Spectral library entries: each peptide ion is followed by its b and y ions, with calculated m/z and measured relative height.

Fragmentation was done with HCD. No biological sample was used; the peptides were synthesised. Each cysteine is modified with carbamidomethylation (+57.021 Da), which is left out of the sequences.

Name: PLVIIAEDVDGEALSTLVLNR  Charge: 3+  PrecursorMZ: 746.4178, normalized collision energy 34
175.119 (524) "y1"
211.144 (449) "b2"
289.162 (226) "y2"
310.213 (429) "b3"
402.246 (300) "y3"
423.297 (343) "b4"
501.314 (485) "y4"
536.381 (285) "b5"
607.418 (109) "b6"
614.398 (319) "y5"
715.446 (403) "y6"
736.460 (141) "b7"
802.478 (1000) "y7"
851.487 (342) "b8"
915.562 (510) "y8"
950.556 (142) "b9"
986.599 (269) "y9"
1065.583 (121) "b10"
1122.604 (135) "b11"
1251.647 (112) "b12"

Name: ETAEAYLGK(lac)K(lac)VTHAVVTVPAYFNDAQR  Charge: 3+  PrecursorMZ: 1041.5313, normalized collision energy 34
175.119 (99) "y1"
302.135 (40) "b3"
303.178 (21) "y2"
374.215 (103) "y3"
431.177 (26) "b4"
502.214 (45) "b5"
541.257 (69) "y9^2+"
603.284 (26) "y5"
665.278 (31) "b6"
750.353 (49) "y6"
778.362 (25) "b7"
913.416 (96) "y7"
984.453 (41) "y8"
1081.506 (1000) "y9"
1173.116 (38) "y20^2+"
1180.575 (60) "y10"
1229.658 (34) "y21^2+"
1281.622 (129) "y11"
1380.691 (122) "y12"
1479.759 (40) "y13"
1550.796 (32) "y14"

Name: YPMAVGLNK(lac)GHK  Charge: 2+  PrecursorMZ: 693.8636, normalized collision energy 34
147.113 (269) "y1"
261.123 (313) "b2"
284.172 (75) "y2"
341.193 (130) "y3"
392.164 (133) "b3"
463.201 (325) "b4"
498.285 (52) "y9^2+"
541.309 (103) "y4"
562.269 (97) "b5"
563.805 (55) "y10^2+"
612.332 (338) "y11^2+"
655.352 (174) "y5"
768.436 (121) "y6"
825.458 (1000) "y7"
924.526 (583) "y8"
995.563 (713) "y9"
1046.534 (49) "b9"
1126.604 (501) "y10"
1223.656 (65) "y11"

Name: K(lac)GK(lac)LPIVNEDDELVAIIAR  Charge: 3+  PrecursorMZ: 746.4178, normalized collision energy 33
175.119 (206) "y1"
246.156 (175) "y2"
258.145 (52) "b2"
286.176 (16) "b4^2+"
334.703 (126) "b5^2+"
359.240 (333) "y3"
391.245 (58) "b6^2+"
440.779 (15) "b7^2+"
458.261 (768) "b3"
472.324 (386) "y4"
543.361 (1000) "y5"
562.322 (26) "b9^2+"
571.345 (733) "b4"
642.430 (894) "y6"
668.398 (211) "b5"
741.870 (22) "b12^2+"
755.514 (403) "y7"
781.482 (414) "b6"
833.954 (17) "y15^2+"
880.550 (323) "b7"
884.556 (239) "y8"
994.593 (50) "b8"
999.583 (288) "y9"
1114.610 (387) "y10"
1123.636 (20) "b9"
1238.663 (25) "b10"
1243.653 (166) "y11"
1353.690 (22) "b11"
1357.696 (223) "y12"
1456.764 (78) "y13"
1482.732 (101) "b12"
1595.816 (19) "b13"

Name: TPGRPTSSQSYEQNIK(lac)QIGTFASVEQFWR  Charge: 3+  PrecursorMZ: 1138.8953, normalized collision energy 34
175.119 (599) "y1"
199.108 (156) "b2"
361.198 (100) "y2"
412.230 (196) "b4"
508.267 (125) "y3"
636.325 (231) "y4"
697.363 (145) "b7"
765.368 (98) "y5"
784.395 (276) "b8"
864.436 (128) "y6"
912.453 (628) "b9"
951.468 (320) "y7"
999.485 (113) "b10"
1022.505 (289) "y8"
1162.549 (197) "b11"
1169.574 (174) "y9"
1232.609 (458) "b22^2+"
1270.621 (116) "y10"
1291.591 (271) "b12"
1327.643 (1000) "y11"
1419.650 (126) "b13"
1440.727 (231) "y12"
1568.786 (191) "y13"
1620.783 (146) "b28^2+"
1646.777 (133) "b15"

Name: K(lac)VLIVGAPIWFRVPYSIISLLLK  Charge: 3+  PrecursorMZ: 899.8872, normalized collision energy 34
147.113 (185) "y1"
187.144 (27) "y3^2+"
260.197 (140) "y2"
300.192 (393) "b2"
373.281 (163) "y3"
413.276 (1000) "b3"
526.360 (245) "b4"
625.428 (118) "b5"
1006.590 (766) "b17^2+"